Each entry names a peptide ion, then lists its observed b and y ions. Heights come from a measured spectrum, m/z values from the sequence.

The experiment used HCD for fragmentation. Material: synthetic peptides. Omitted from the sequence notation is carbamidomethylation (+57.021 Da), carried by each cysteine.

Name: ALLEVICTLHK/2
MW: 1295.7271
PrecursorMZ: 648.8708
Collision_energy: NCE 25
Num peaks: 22
147.113 15 y(1)
185.128 53 b(2)
284.172 17 y(2)
298.213 28 b(3)
397.256 6 y(3)
427.255 35 b(4)
435.747 7 y(7)(2+)
498.303 8 y(4)
500.268 14 y(8)(2+)
526.324 27 b(5)
556.810 100 y(9)(2+)
613.352 12 y(10)(2+)
639.408 7 b(6)
658.334 42 y(5)
771.418 78 y(6)
799.438 2 b(7)
870.487 63 y(7)
900.486 2 b(8)
999.529 65 y(8)
1013.570 2 b(9)
1112.613 31 y(9)
1150.629 8 b(10)

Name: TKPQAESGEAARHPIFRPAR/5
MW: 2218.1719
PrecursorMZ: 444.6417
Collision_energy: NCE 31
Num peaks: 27
175.119 6 y(1)
216.131 1 y(5)(3+)
228.134 1 b(4)(2+)
230.150 9 b(2)
263.653 1 b(5)(2+)
286.177 5 y(7)(3+)
323.693 2 y(5)(2+)
328.174 1 b(6)(2+)
343.209 3 y(3)
380.235 4 y(6)(2+)
407.576 1 y(10)(3+)
428.761 9 y(7)(2+)
431.255 13 y(11)(3+)
474.269 7 y(12)(3+)
493.276 27 y(13)(3+)
497.291 4 y(8)(2+)
522.287 100 y(14)(3+)
525.274 7 b(15)(3+)
526.298 9 b(5)
565.301 40 y(15)(3+)
588.980 46 y(16)(3+)
626.331 19 b(17)(3+)
631.666 19 y(17)(3+)
664.017 5 y(18)(3+)
739.410 2 y(13)(2+)
782.926 2 y(14)(2+)
847.448 1 y(15)(2+)

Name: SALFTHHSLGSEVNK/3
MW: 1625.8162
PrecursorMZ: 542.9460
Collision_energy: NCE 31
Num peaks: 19
131.081 63 y(2)(2+)
147.113 42 y(1)
159.076 45 b(2)
245.137 7 y(4)(2+)
261.156 25 y(2)
272.160 21 b(3)
360.224 5 y(3)
441.217 10 b(8)(2+)
485.751 15 y(9)(2+)
489.267 27 y(4)
554.281 36 y(10)(2+)
604.805 49 y(11)(2+)
633.320 26 y(6)
634.307 18 b(12)(2+)
678.339 100 y(12)(2+)
734.881 93 y(13)(2+)
770.399 13 y(14)(2+)
833.436 16 y(8)
970.495 21 y(9)

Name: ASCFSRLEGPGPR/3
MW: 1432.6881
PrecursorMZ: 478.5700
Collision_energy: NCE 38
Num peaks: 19
159.076 11 b(2)
175.119 11 y(1)
213.627 7 y(4)(2+)
242.137 1 y(5)(2+)
272.172 6 y(2)
319.107 2 b(3)
329.193 11 y(3)
426.246 17 y(4)
441.251 6 y(8)(2+)
483.267 52 y(5)
484.767 44 y(9)(2+)
558.301 100 y(10)(2+)
612.310 17 y(6)
630.296 5 b(12)(2+)
638.317 71 y(11)(2+)
681.833 41 y(12)(2+)
709.309 2 b(6)
725.394 18 y(7)
822.393 1 b(7)

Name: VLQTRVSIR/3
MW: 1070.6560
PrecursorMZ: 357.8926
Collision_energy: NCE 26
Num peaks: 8
175.119 4 y(1)
213.160 5 b(2)
315.706 1 y(5)(2+)
366.230 8 y(6)(2+)
375.235 2 y(3)
430.259 99 y(7)(2+)
474.303 2 y(4)
486.801 100 y(8)(2+)

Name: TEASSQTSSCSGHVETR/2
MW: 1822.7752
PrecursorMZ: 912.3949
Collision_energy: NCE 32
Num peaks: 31
175.119 16 y(1)
231.098 76 b(2)
276.167 56 y(2)
302.135 36 b(3)
389.167 16 b(4)
405.209 55 y(3)
476.199 4 b(5)
504.278 38 y(4)
560.246 5 y(10)(2+)
604.257 5 b(6)
610.770 11 y(11)(2+)
641.337 18 y(5)
674.799 7 y(12)(2+)
698.358 27 y(6)
705.305 7 b(7)
718.315 22 y(13)(2+)
761.831 20 y(14)(2+)
785.390 30 y(7)
797.350 41 y(15)(2+)
861.871 5 y(16)(2+)
945.421 34 y(8)
1032.453 53 y(9)
1119.485 83 y(10)
1220.532 100 y(11)
1320.512 15 b(13)
1348.591 25 y(12)
1419.580 11 b(14)
1435.623 31 y(13)
1522.655 14 y(14)
1548.623 7 b(15)
1593.692 9 y(15)

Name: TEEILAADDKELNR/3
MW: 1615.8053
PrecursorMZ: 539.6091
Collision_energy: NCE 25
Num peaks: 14
175.119 2 y(1)
231.098 33 b(2)
360.140 12 b(3)
387.709 5 y(6)(2+)
402.246 1 y(3)
445.222 4 y(7)(2+)
473.224 4 b(4)
480.741 7 y(8)(2+)
516.259 20 y(9)(2+)
572.801 38 y(10)(2+)
586.308 3 b(5)
629.344 28 y(11)(2+)
693.865 100 y(12)(2+)
758.386 12 y(13)(2+)

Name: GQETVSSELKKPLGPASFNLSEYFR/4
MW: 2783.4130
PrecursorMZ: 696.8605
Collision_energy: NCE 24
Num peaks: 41
175.119 5 y(1)
186.087 41 b(2)
243.129 2 y(3)(2+)
307.650 1 y(4)(2+)
315.130 8 b(3)
322.187 5 y(2)
351.166 8 y(5)(2+)
407.708 6 y(6)(2+)
416.178 3 b(4)
464.730 3 y(7)(2+)
485.251 22 y(3)
515.246 4 b(5)
538.264 3 y(8)(2+)
570.640 1 b(17)(3+)
614.293 36 y(4)
619.663 1 b(18)(3+)
657.678 11 b(19)(3+)
694.336 2 y(12)(2+)
695.372 7 b(20)(3+)
701.325 100 y(5)
724.383 3 b(21)(3+)
728.388 2 y(19)(3+)
757.399 5 y(20)(3+)
767.397 2 b(22)(3+)
790.422 5 y(21)(3+)
799.404 2 y(14)(2+)
811.941 2 b(16)(2+)
814.409 21 y(6)
824.104 19 y(22)(3+)
855.457 11 b(17)(2+)
863.452 2 y(15)(2+)
867.118 53 y(23)(3+)
927.499 3 y(16)(2+)
928.452 15 y(7)
928.991 13 b(18)(2+)
986.013 47 b(19)(2+)
1042.555 8 b(20)(2+)
1059.532 1 b(10)
1075.521 1 y(8)
1135.594 2 y(20)(2+)
1150.592 1 b(22)(2+)

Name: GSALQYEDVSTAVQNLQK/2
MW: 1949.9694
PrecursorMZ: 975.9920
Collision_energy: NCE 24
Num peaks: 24
147.113 14 y(1)
216.098 14 b(3)
275.171 12 y(2)
329.182 32 b(4)
388.255 8 y(3)
457.241 25 b(5)
502.298 21 y(4)
620.304 25 b(6)
630.357 41 y(5)
729.425 37 y(6)
749.346 13 b(7)
800.462 33 y(7)
811.905 13 y(14)(2+)
864.373 11 b(8)
868.447 10 y(15)(2+)
901.510 23 y(8)
963.442 28 b(9)
988.542 100 y(9)
1087.611 29 y(10)
1202.638 52 y(11)
1321.627 8 b(13)
1331.680 57 y(12)
1494.743 72 y(13)
1622.802 24 y(14)

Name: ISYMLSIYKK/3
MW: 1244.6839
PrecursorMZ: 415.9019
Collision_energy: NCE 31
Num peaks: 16
147.113 20 y(1)
201.123 27 b(2)
275.208 40 y(2)
364.187 18 b(3)
376.239 3 y(6)(2+)
438.271 55 y(3)
441.760 13 y(7)(2+)
495.227 8 b(4)
523.291 10 y(8)(2+)
550.296 2 b(9)(2+)
551.355 20 y(4)
566.807 9 y(9)(2+)
608.311 3 b(5)
638.387 90 y(5)
751.471 100 y(6)
882.512 89 y(7)

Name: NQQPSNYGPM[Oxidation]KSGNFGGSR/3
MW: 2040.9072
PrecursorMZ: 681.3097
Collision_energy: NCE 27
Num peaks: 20
175.119 2 y(1)
243.109 26 b(2)
371.167 14 b(3)
376.194 3 y(4)
455.230 1 y(9)(2+)
523.262 1 y(5)
577.275 4 y(11)(2+)
605.785 9 y(12)(2+)
637.305 4 y(6)
687.317 5 y(13)(2+)
694.327 3 y(7)
744.338 3 y(14)(2+)
781.359 16 y(8)
787.854 6 y(15)(2+)
836.381 100 y(16)(2+)
900.410 12 y(17)(2+)
909.454 2 y(9)
964.439 1 y(18)(2+)
1153.542 2 y(11)
1210.563 2 y(12)

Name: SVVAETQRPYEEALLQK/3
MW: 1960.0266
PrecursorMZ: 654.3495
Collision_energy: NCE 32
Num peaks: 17
147.113 26 y(1)
187.108 81 b(2)
275.171 24 y(2)
286.176 23 b(3)
357.213 4 b(4)
388.255 18 y(3)
501.340 6 y(4)
572.377 7 y(5)
587.304 3 b(6)
623.843 7 y(10)(2+)
687.872 19 y(11)(2+)
738.396 29 y(12)(2+)
787.396 3 b(14)(2+)
802.918 50 y(13)(2+)
838.436 100 y(14)(2+)
887.970 94 y(15)(2+)
1090.578 6 y(9)